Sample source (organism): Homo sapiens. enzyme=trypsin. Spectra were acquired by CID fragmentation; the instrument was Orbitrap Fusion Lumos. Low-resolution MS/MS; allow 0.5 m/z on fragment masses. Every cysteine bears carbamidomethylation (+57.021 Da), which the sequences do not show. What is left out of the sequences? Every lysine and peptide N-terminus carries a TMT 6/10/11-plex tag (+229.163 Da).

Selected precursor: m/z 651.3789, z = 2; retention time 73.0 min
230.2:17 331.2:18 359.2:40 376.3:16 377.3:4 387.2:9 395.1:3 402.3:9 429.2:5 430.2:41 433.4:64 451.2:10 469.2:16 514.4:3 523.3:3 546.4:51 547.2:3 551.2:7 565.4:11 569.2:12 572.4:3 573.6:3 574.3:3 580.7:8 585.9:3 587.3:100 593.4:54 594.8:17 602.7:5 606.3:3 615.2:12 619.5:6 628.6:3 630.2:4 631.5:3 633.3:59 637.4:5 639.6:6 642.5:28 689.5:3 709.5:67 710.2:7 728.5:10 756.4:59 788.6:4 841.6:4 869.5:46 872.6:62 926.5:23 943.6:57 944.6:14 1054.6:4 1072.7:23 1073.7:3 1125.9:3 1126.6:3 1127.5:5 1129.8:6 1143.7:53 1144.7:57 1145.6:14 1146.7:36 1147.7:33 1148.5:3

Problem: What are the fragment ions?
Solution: 331.2 -> a1; 359.2 -> b1; 376.3 -> y1; 377.3 -> y1 M+1; 402.3 -> a2; 430.2 -> b2; 433.4 -> y2; 546.4 -> y3; 565.4 -> a3; 593.4 -> b3; 642.5 -> precursor-H2O++; 709.5 -> y4; 728.5 -> a4; 756.4 -> b4; 841.6 -> a5; 869.5 -> b5; 872.6 -> y5; 926.5 -> b6; 943.6 -> y6; 944.6 -> y6 M+1

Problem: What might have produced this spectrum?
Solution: EAYYLGK (prob. 99%)

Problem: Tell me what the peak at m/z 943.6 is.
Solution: m/z 943.6 is due to y6, that is, the last 6 residues (AYYLGK), charge 1+.